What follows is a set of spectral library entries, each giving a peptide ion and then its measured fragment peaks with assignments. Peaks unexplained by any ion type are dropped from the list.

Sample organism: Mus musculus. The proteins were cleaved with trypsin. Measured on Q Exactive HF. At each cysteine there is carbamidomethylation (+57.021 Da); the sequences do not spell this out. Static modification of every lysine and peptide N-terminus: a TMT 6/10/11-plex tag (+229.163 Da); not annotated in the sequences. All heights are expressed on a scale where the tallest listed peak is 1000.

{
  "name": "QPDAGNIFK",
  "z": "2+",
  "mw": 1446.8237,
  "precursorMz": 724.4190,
  "mzs": [120.081, 185.092, 213.087, 230.170, 243.109, 284.124, 285.156, 330.233, 341.145, 356.193, 358.135, 358.228, 376.275, 455.188, 523.344, 553.281, 568.272, 570.308, 636.428, 641.345, 698.366, 715.906, 733.444, 750.471, 784.415, 807.492, 812.409, 878.529, 897.499, 925.492, 993.554, 1072.563, 1090.610],
  "intensities": [25, 23, 54, 1000, 29, 44, 15, 475, 30, 17, 18, 516, 251, 78, 290, 19, 54, 191, 70, 28, 35, 15, 13, 47, 31, 66, 142, 152, 32, 36, 27, 15, 189],
  "label": ["imm F", "internal-PD-CO", "internal-PD", "intact tag", "internal-AGN", "internal-PDA", "internal-GNI", "a1", "internal-PDAG", "internal-AGNI", "internal-DAGN", "b1", "y1", "internal-PDAGN", "y2", "b3-NH3", "internal-PDAGNI", "b3", "y3", "b4", "b5", "parent-NH3++", "y4-NH3", "y4", "a6", "y5", "b6", "y6", "a7", "b7", "y7", "b8", "y8"]
}
How sure: 99%

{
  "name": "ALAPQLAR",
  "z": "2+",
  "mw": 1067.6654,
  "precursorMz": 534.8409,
  "mzs": [157.109, 157.134, 158.093, 175.119, 185.129, 198.124, 226.119, 229.130, 230.170, 246.156, 273.212, 297.155, 301.207, 339.203, 342.214, 386.296, 410.240, 414.291, 457.334, 485.328, 567.325, 584.352, 638.364, 655.389, 682.444, 710.440, 768.473, 823.523],
  "intensities": [29, 34, 128, 602, 37, 52, 399, 88, 1000, 43, 180, 44, 242, 188, 69, 83, 125, 360, 62, 831, 148, 153, 33, 77, 95, 290, 112, 36],
  "label": ["y1-H2O", "internal-LA-CO", "y1-NH3", "y1", "internal-LA", "internal-PQ-CO", "internal-PQ", "y2-NH3", "intact tag", "y2", "a1", "internal-APQ", "b1", "internal-PQL", "y3-NH3", "a2", "internal-LAPQ", "b2", "a3", "b3", "y5-NH3", "y5", "y6-NH3", "y6", "a5", "b5", "y7", "b6"]
}
How sure: 99%

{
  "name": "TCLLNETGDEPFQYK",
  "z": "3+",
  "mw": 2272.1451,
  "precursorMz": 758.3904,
  "mzs": [120.081, 136.075, 217.134, 226.082, 230.170, 244.093, 245.077, 245.128, 276.134, 331.218, 373.187, 376.276, 491.248, 539.339, 576.338, 604.332, 650.370, 667.398, 689.421, 717.417, 814.465, 831.460, 911.520, 932.505, 960.502, 1233.600, 1362.640],
  "intensities": [285, 82, 273, 96, 1000, 58, 55, 143, 54, 161, 122, 812, 471, 683, 323, 664, 181, 356, 130, 386, 156, 312, 291, 48, 177, 133, 86],
  "label": ["imm F", "imm Y", "internal-PF-CO", "internal-NE-H2O", "intact tag", "internal-NE", "internal-DE", "internal-PF", "internal-FQ", "b1", "internal-PFQ", "y1", "b2", "y2", "a3", "b3", "y3-NH3", "y3", "a4", "b4", "y4", "b5", "y5", "a6", "b6", "b9", "b10"]
}
How sure: 99%

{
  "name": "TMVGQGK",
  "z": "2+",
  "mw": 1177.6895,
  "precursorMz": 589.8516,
  "mzs": [230.170, 303.223, 331.217, 376.275, 416.270, 433.297, 434.264, 444.248, 462.258, 533.332, 544.329, 561.327, 561.355, 618.348, 618.377, 717.445, 718.411, 746.405, 848.485],
  "intensities": [1000, 123, 291, 267, 53, 216, 96, 49, 275, 80, 84, 148, 53, 73, 243, 107, 52, 58, 68],
  "label": ["intact tag", "a1", "b1", "y1", "y2-NH3", "y2", "a2", "b2-H2O", "b2", "a3", "y3-NH3", "b3", "y3", "b4", "y4", "y5", "a5", "b5", "y6"]
}
How sure: 99%